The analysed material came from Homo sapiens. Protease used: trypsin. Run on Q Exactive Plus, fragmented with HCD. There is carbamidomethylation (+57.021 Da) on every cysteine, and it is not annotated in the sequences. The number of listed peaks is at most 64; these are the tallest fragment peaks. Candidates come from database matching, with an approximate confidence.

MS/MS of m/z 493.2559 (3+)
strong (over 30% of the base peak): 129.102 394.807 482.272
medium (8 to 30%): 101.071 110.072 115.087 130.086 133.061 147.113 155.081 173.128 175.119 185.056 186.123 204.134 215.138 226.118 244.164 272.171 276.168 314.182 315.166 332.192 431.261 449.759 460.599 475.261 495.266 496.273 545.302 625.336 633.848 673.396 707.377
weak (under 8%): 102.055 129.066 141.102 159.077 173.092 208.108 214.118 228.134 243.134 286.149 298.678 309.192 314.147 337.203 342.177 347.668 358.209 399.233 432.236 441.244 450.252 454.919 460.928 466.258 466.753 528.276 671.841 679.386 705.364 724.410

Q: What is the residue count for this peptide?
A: A total of 12 residues.

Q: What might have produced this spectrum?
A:
1. LERT(+79.97)PQKNVQGK	99%

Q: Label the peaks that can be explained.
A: immonium Q = 101.071; immonium E = 102.055; y1-H2O = 129.102; y1-NH3 = 130.086; y1 = 147.113; y2-H2O = 186.123; y2 = 204.134; a2 = 215.138; b2 = 243.134; y3-H2O = 314.182; y3-NH3 = 315.166; y3 = 332.192; y6++ = 337.203; int NVQ = 342.177; b3 = 399.233; y4 = 431.261; y8-NH3++ = 441.244; y8++ = 449.759; precursor-H3PO4+++ = 460.599; b8-H3PO4++ = 475.261; b4-H3PO4 = 482.272; y5-NH3 = 528.276; y5 = 545.302; y11-H3PO4++ = 633.848; y6 = 673.396; b6-H3PO4 = 707.377

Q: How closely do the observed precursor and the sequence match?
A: m/z (calc) = 493.2556; error = +0.6 ppm.

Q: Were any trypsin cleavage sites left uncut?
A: 2 found, after R3 and K7.

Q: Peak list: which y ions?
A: y1, y2, y3, y4, y5, y6 and y8.